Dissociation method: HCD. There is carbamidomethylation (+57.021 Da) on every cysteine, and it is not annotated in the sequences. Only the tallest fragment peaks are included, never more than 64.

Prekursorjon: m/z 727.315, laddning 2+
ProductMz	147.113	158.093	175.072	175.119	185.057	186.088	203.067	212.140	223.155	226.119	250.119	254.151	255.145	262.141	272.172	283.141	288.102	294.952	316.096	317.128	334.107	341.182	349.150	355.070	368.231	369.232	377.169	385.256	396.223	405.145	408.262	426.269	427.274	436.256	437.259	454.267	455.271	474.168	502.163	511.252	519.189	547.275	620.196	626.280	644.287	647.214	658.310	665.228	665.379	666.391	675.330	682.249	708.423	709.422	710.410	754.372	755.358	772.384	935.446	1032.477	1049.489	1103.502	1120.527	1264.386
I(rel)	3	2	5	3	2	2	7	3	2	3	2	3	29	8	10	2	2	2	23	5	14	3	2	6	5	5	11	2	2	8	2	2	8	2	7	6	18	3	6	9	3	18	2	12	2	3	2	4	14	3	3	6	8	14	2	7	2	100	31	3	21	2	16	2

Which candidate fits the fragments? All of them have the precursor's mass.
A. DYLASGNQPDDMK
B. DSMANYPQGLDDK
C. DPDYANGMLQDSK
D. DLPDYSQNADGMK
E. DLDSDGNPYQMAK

B, peptide DSMANYPQGLDDK.

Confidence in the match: firm
Fragment annotation: y7 772.384 | y8 935.446 | b3-H2O 316.096 | y9 1049.489 | y5 547.275 | y10 1120.527 | b3 334.107 | y11++ 626.280 | y3 377.169 | internal PQGLD 511.252 | b4 405.145 | y2 262.141 | b2 203.067 | y7-H2O 754.372 | b6 682.249 | b5-NH3 502.163 | a2 175.072 | internal MAN 317.128 | b6-NH3 665.228 | b5 519.189 | y9-NH3 1032.477 | internal PQ 226.119 | y1 147.113 | y6 675.330 | y10-NH3 1103.502 | y7-NH3 755.358 | y6-NH3 658.310 | internal AN-CO 158.093 | internal ANY 349.150 | internal AN 186.088 | internal PQG 283.141 | internal PQGL 396.223 | b2-H2O 185.057